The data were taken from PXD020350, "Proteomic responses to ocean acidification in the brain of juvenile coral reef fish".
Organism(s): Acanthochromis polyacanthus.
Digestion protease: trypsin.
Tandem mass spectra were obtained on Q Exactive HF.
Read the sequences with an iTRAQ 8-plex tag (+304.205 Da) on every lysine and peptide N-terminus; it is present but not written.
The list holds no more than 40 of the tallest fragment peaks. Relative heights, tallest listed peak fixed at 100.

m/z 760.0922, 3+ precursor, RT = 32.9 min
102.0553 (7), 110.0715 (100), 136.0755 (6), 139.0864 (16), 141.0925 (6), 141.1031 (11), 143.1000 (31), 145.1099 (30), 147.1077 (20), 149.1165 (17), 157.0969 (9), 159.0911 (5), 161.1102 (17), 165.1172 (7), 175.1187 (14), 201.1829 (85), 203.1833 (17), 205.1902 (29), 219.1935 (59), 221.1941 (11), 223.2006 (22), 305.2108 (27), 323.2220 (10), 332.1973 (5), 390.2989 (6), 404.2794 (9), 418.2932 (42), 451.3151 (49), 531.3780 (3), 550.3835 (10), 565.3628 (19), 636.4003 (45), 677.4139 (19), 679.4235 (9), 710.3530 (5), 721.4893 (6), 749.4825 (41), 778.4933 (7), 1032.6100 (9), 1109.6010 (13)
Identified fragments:
102.0553	immonium E
110.0715	immonium H
159.0911	immonium W
305.2108	cleaved tag
332.1973	internal-FAI
390.2989	a1
418.2932	b1
451.3151	y1
550.3835	y2
565.3628	b2
636.4003	b3
679.4235	y3
721.4893	a4
749.4825	b4
778.4933	y4
1032.6100	b6
1109.6010	y7
Possible sequences:
- LFAIPWHSEDVEVK [99%]
Chemical formula: C93[13C]14H164N24[15N]2O28; Mass error: -3.1 ppm; Matched intensity: 47%; Protein match: Alpha-ketoglutarate-dependent dioxygenase FTO (A0A3Q1FQZ7); Neutral mass: 2277.255 Da